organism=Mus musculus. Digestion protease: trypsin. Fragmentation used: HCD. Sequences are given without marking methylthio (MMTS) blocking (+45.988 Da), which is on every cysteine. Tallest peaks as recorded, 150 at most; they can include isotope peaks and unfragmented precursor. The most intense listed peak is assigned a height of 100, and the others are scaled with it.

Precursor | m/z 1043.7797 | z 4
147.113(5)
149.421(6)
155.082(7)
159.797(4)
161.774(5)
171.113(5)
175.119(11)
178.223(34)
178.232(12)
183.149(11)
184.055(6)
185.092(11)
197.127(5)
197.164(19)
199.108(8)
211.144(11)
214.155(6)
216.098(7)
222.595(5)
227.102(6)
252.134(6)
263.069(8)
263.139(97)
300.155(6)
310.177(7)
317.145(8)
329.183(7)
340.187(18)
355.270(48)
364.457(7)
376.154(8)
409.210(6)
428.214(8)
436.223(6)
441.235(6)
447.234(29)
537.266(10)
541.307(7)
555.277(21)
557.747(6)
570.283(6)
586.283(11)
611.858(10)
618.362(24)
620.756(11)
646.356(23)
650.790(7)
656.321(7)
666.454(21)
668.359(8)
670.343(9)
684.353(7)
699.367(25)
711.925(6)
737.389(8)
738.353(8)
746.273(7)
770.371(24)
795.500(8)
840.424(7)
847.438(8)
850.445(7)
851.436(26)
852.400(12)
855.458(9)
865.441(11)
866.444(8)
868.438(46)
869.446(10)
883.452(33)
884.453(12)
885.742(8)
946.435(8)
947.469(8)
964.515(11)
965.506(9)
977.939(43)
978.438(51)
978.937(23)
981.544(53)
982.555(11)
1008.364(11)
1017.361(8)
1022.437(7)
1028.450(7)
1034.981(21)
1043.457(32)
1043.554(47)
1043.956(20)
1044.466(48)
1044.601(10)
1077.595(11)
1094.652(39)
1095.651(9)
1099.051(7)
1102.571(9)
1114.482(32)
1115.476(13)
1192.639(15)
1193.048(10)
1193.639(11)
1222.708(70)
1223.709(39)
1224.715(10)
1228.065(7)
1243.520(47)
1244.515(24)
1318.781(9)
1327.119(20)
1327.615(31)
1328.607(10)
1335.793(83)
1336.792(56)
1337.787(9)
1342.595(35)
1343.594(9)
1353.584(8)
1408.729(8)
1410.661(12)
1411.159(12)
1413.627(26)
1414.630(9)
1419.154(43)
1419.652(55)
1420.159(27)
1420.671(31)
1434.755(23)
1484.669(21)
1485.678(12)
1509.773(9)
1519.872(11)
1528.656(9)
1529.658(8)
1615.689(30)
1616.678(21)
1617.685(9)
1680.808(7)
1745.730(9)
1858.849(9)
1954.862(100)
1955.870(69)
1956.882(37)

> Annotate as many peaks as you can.
147.113 y1 +K, 310.177 y2 +Y, 447.234 y3 +H, 738.353 y5 +YQ, 852.400 y6 +N, 1114.482 y8 +CL, 557.747 y8++, 1243.520 y9 +E, 1342.595 y10 +V, 1413.627 y11 +A, 1528.656 y12 +D, 1615.689 y13 +S, 1954.862 y16 +PLE, 977.939 y16++, 1228.065 y21++, 1327.119 y23++ +PT, 1419.154 y25++ +PS, 946.435 y25+++, 355.270 b3 +KII, 666.454 b6 +PTL, 795.500 b7 +E, 1094.652 b10 +EGL, 1222.708 b11 +Q, 611.858 b11++, 1335.793 b12 +L, 1519.872 b14 +PS, 1410.661 y25-NH3++, 1680.808 y30-NH3++, 1318.781 b12-NH3, 171.113 int. GL, 183.149 int. IP-CO, 185.092 int. PS, 199.108 int. PT, 211.144 int. IP, 216.098 int. SQ, 300.155 int. EGL, 317.145 int. TSQ, 329.183 int. SQL, 340.187 int. PLE, 428.214 int. EGLQ, 441.235 int. PTLE, 555.277 int. PSPTAT, 586.283 int. PTATSQ, 978.438 y16++ isotope, 978.937 y16++ 2nd isotope, 1095.651 b10 isotope, 1115.476 y8 isotope, 1223.709 b11 isotope, 1224.715 b11 2nd isotope, 1244.515 y9 isotope, 1327.615 y23++ isotope, 1336.792 b12 isotope, 1337.787 b12 2nd isotope, 1343.594 y10 isotope, 1411.159 y25-NH3++ isotope, 1414.630 y11 isotope, 1419.652 y25++ isotope, 1420.159 y25++ 2nd isotope, 1420.671 y25++ 3rd isotope, 1529.658 y12 isotope, 1955.870 y16 isotope, 1956.882 y16 2nd isotope

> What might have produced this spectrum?
#1 KIIPTLEEGLQLPSPTATSQLPLESDAVECLNYQHYK | high, 99%

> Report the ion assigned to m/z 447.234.
m/z 447.234 is y3: the last 3 residues (HYK), charge 1+.